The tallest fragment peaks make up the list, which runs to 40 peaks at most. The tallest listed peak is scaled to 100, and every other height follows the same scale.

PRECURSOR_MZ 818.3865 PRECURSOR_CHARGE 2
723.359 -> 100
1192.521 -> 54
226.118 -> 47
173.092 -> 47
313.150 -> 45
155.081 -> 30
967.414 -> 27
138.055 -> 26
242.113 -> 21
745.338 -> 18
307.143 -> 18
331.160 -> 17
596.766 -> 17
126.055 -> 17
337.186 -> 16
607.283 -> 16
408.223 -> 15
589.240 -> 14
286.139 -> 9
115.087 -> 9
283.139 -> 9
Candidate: ATASLPQGSSEGAATC(+57.02)K
Chance of being right: 0.90
Lower-ranked matches: none
Chemical formula: C65H110N20O27S
Calculated monoisotopic mass: 1634.7570 Da
Bonds covered: 6 of 16
Organism: Rattus norvegicus
Neutral mass: 1634.758 Da
Cleavage: one end was not made by the enzyme
Peak assignments: y2 (307.143) | y6 (607.283) | y10 (967.414) | y12 (1192.521) | y12++ (596.766) | b2 (173.092) | b4 (331.160) | b2-H2O (155.081) | b3-H2O (226.118) | b4-H2O (313.150) | internal PQG (283.139)

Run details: The sample was sourced from Rattus norvegicus. Digestion was done with trypsin.